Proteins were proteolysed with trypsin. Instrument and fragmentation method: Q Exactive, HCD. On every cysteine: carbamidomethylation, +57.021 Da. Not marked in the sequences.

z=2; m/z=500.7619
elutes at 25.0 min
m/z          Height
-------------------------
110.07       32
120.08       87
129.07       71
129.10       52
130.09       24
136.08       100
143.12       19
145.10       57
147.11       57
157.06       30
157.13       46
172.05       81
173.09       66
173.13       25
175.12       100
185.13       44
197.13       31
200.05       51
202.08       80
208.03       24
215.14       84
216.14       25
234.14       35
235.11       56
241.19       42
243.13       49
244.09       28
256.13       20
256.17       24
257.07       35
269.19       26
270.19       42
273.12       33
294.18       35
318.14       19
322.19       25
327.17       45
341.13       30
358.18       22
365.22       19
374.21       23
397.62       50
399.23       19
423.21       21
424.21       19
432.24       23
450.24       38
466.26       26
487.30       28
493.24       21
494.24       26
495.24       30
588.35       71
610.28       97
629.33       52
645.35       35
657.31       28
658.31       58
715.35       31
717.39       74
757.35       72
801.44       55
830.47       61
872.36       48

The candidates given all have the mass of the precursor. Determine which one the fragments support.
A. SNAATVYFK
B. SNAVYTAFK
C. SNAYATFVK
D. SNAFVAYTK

Candidate B. The b and y ions that match come to 4 for A, 7 for B, 3 for C and 3 for D.

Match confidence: very high, 99%
Marked peaks: 120.08 immonium F, 129.10 y1-H2O, 130.09 y1-NH3, 136.08 immonium Y, 147.11 y1, 202.08 b2, 273.12 b3, 294.18 y2, 365.22 y3, 466.26 y4, 629.33 y5